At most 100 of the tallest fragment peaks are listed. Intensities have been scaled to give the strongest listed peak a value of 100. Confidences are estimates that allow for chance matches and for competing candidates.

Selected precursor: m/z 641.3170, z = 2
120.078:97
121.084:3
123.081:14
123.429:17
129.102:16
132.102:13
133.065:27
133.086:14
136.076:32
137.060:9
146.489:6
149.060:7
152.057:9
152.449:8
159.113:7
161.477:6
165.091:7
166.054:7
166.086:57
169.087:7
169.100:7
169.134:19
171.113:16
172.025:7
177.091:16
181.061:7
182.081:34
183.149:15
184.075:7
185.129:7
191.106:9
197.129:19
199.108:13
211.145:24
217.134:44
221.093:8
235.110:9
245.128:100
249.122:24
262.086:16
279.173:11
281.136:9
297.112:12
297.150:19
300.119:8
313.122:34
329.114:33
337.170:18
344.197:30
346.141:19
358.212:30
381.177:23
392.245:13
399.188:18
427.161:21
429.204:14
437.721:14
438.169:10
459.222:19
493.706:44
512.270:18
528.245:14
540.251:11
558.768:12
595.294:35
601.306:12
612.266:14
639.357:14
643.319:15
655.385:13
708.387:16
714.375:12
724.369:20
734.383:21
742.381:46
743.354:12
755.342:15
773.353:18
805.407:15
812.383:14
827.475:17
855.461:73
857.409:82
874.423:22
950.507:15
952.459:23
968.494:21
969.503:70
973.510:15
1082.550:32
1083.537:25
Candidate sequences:
1) FPVPDSVLNM(ox)F (confident)
Mods: oxidation on M10; Elemental formula: C60H88N12O17S; Calculated monoisotopic mass: 1280.6111 Da; Error: +6.5 ppm; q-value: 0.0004; Source protein: U6 snRNA phosphodiesterase 1 (USB1, Q9BQ65); Position in protein: 43-53; Precursor neutral mass: 1280.619 Da
Identified fragments:
  166.086 y1
  217.134 a2
  245.128 b2
  249.122 y2-CH4SO
  300.119 internal PDS
  313.122 y2
  344.197 b3
  399.188 internal VPDS
  427.161 y3
  512.270 internal PDSVL
  540.251 y4
  724.369 b7-H2O
  742.381 b7
  855.461 b8
  969.503 b9

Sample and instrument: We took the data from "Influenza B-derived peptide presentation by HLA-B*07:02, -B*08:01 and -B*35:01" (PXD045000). organism=Homo sapiens. Recorded for this sample: strain: C1R.B*35:01; material: B-lymphoblastoid cells; genotype: transfected with HLA-B*35:01; treatment: uninfected; extract: HLA class I peptides immunopurified with W6/32 antibody; fraction: pool 6. Prep note: protease digestion skipped. MS instrument: Q Exactive.